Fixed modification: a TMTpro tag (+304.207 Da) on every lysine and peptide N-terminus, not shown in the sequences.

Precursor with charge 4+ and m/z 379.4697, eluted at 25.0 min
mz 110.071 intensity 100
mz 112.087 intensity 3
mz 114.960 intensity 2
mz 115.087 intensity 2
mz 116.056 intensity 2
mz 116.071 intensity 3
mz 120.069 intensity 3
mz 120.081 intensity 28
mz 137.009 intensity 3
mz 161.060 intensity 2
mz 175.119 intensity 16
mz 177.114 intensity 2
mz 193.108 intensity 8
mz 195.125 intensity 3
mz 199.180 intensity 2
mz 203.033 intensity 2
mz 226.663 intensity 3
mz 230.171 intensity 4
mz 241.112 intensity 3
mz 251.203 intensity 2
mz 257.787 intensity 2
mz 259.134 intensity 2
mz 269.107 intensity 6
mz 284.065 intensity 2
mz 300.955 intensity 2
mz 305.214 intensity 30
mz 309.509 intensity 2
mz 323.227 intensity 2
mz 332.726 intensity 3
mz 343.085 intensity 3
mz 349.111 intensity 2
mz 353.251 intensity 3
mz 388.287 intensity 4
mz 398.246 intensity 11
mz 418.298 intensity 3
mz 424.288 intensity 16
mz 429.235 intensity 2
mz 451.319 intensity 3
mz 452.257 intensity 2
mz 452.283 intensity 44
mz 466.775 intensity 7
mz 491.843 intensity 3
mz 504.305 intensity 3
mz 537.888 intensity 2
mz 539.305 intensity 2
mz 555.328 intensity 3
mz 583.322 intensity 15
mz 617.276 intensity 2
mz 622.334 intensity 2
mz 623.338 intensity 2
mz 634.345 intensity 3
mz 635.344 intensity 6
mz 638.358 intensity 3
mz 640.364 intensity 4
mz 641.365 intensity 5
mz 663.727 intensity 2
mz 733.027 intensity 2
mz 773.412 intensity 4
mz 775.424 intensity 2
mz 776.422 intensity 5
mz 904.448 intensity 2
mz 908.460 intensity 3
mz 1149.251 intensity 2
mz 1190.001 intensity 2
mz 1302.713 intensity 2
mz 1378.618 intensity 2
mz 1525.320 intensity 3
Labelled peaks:
| m/z | ion |
|---|---|
| 175.119 | y1 |
| 332.726 | y3++ |
| 398.246 | y4++ |
| 466.775 | y5++ |
| 452.283 | b1 |
| 583.322 | b2 |
| 424.288 | a1 |
| 555.328 | a2 |
| 241.112 | int(MH-CO) |
| 269.107 | int(MH) |
| 110.071 | imm(H) |
| 112.087 | imm(R-NH3) |
| 120.081 | imm(F) |
| 305.214 | intact tag |
Leading candidate: FMHMGKR (prob. 0.99)
Chemical formula: C55[13C]14H113N15[15N]4O14S2
Explained intensity: 67%
Bond coverage: 5 of 6
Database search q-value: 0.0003
Species: Homo sapiens

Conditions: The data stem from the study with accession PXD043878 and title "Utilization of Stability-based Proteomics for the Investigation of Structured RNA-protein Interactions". The sample derives from Homo sapiens. Recorded for this sample: strain: LNCaP; material: nuclear lysate. Proteolysis was carried out with trypsin. The instrument in this experiment was Orbitrap Exploris 480; ions were fragmented by HCD.